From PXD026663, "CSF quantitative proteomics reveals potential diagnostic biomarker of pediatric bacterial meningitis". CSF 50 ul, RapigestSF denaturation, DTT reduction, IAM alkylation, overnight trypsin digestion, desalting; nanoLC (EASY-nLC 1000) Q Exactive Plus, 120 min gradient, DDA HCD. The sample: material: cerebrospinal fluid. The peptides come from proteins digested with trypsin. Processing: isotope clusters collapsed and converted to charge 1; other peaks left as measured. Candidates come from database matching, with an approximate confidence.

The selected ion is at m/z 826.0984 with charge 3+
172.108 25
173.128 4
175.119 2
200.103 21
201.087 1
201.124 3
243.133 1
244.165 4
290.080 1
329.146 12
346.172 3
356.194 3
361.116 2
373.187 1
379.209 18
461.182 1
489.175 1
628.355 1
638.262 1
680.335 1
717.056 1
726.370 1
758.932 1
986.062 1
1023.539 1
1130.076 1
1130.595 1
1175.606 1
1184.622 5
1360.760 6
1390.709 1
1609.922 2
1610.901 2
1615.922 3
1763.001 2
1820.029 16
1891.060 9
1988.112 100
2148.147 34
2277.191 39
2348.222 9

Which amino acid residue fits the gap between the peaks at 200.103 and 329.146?
That is a gap of 129.043, so it matches glutamate (E) (residue mass 129.043).

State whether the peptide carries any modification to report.
Yes, the following: carbamidomethylation on the N-terminus and carbamidomethylation on C4.

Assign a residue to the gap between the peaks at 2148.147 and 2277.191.
The two peaks differ by 129.044; this matches glutamate (E), residue mass 129.043.

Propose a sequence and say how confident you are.
(cam)-AAEC(cam)PAGFVRPPLIIFSVDGFR
Confidence: 85%

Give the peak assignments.
| m/z | ion |
|---|---|
| 172.108 | a2 |
| 175.119 | y1 |
| 200.103 | b2 |
| 201.087 | internal-AE |
| 290.080 | internal-EC(cam) |
| 329.146 | b3 |
| 361.116 | internal-AEC(cam) |
| 373.187 | internal-PAGF |
| 379.209 | y3 |
| 461.182 | a4 |
| 489.175 | b4 |
| 628.355 | internal-PAGFVR |
| 680.335 | y6 |
| 758.932 | y13++ |
| 1130.595 | y20-NH3++ |
| 1360.760 | y12 |
| 1615.922 | y14 |
| 1763.001 | y15 |
| 1820.029 | y16 |
| 1891.060 | y17 |
| 1988.112 | y18 |
| 2148.147 | y19 |
| 2277.191 | y20 |
| 2348.222 | y21 |

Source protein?
Autotaxin (ENPP2, Q13822), residues 154 to 175.

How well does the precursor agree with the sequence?
Referenced to the computed m/z of 826.0984, the error is 0.0 ppm.

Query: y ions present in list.
y1, y3, y6, y12, y13, y14, y15, y16, y17, y18, y19, y20 and y21.